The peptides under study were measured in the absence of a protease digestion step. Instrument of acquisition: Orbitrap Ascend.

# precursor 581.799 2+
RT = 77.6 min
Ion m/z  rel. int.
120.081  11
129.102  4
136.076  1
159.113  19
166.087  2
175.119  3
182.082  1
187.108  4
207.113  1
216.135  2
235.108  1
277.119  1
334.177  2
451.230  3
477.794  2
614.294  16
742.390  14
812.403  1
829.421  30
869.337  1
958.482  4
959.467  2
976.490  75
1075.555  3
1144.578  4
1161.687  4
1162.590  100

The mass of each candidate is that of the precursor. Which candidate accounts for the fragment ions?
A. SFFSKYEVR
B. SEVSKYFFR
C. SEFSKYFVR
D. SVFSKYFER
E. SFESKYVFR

SVFSKYFER, option D. Matches (b and y ions) = 3 for A, 2 for B, 2 for C, 9 for D and 3 for E.

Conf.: secure, 99%
Fragment assignments: 120.081 (immonium F); 136.076 (immonium Y); 159.113 (a2); 175.119 (y1); 187.108 (b2); 207.113 (int(FS-CO)); 216.135 (int(SK)); 235.108 (int(FS)); 277.119 (int(FE)); 334.177 (b3); 451.230 (y3); 614.294 (y4); 742.390 (y5); 829.421 (y6); 958.482 (y7-H2O); 959.467 (y7-NH3); 976.490 (y7); 1075.555 (y8); 1162.590 (precursor)